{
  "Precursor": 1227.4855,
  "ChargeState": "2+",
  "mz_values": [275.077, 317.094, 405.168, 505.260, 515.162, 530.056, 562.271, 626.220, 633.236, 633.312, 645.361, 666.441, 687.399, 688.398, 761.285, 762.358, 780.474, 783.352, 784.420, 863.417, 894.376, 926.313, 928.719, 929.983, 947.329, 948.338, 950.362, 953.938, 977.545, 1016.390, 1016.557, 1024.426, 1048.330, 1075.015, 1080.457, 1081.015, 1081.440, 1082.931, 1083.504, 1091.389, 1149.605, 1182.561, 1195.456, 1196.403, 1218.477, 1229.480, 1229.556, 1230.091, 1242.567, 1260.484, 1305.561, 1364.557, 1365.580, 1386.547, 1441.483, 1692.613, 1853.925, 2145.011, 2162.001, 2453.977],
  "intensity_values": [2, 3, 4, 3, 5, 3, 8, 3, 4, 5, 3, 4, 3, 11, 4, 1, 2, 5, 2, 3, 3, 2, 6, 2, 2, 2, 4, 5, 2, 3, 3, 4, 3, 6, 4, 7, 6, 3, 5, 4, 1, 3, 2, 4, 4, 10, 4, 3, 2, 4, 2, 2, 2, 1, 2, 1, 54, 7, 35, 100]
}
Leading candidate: GGC(+57.02)VEEEDAGSPADGC(+57.02)TEAGGC(+57.02)LR (prob. 90%)
Modifications: carbamidomethylation on C3, carbamidomethylation on C16 and carbamidomethylation on C22 | Molecular formula: C93H148N30O42S3 | Theoretical neutral mass: 2452.9530 Da | Explained intensity: 38% | Bond coverage: 10 of 23 | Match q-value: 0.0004 | Neutral mass: 2452.956 Da | Order not shown by the fragments: G1-C3, V4-E7, D8-A9, G10-S11, P12-D14, G15-C16, G21-R24
Assignments:
  275.077 b(3)
  505.260 y(4)
  562.271 y(5)
  633.312 y(6)
  761.285 b(7)
  762.358 y(7)
  863.417 y(8)
  947.329 b(9)
  948.338 b(9) iso1
  1080.457 y(10)
  1081.440 y(21)-H2O++
  1091.389 b(11)
  1218.477 precursor-H2O++
  1692.613 b(17)
  2453.977 precursor

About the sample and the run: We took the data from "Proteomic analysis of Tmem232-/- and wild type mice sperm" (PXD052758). Taxon: Mus musculus. Sample conditions: material: sperm from caudal epididymis; time: 8 weeks old; multiplexed genotypes: Tmem232 knockout and wild type. The digesting enzyme was trypsin. MS/MS acquired on timsTOF Pro. Multiply charged fragments may be listed at their singly charged m/z, since the data were charge-deconvoluted.